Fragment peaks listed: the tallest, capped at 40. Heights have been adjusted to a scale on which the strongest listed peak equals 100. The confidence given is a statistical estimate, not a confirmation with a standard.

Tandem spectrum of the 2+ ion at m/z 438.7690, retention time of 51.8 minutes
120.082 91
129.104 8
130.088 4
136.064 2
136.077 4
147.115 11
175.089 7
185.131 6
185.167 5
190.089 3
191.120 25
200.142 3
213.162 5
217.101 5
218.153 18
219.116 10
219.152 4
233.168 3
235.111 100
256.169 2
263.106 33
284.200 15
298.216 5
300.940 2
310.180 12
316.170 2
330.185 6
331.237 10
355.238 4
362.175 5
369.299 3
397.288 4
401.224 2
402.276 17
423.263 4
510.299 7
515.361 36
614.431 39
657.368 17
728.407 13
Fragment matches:
- 147.115: y1
- 218.153: y2
- 331.237: y3
- 402.276: y4
- 515.361: y5
- 614.431: y6
- 263.106: b2
- 362.175: b3
- 129.104: y1-H2O
- 130.088: y1-NH3
- 200.142: y2-H2O
- 235.111: a2
- 185.131: int. IA
- 185.167: int. VI-CO
- 213.162: int. VI
- 256.169: int. AIA
- 284.200: int. VIA
- 298.216: int. IAI
- 397.288: int. VIAI
- 120.082: Imm-F
Top hit: DFVIAIAK
Reliability: confident
PTMs: none; Monoisotopic mass: 875.5117 Da; Share of listed intensity explained: 76%; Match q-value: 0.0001; Neutral mass: 875.523 Da

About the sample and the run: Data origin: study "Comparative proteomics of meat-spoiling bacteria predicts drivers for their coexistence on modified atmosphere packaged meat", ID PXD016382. The sample: material: bacterial cells; medium: meat simulation medium; time: exponential growth phase. Cleavage enzyme: trypsin. Tandem mass spectra were obtained on Q Exactive HF-X by means of HCD fragmentation.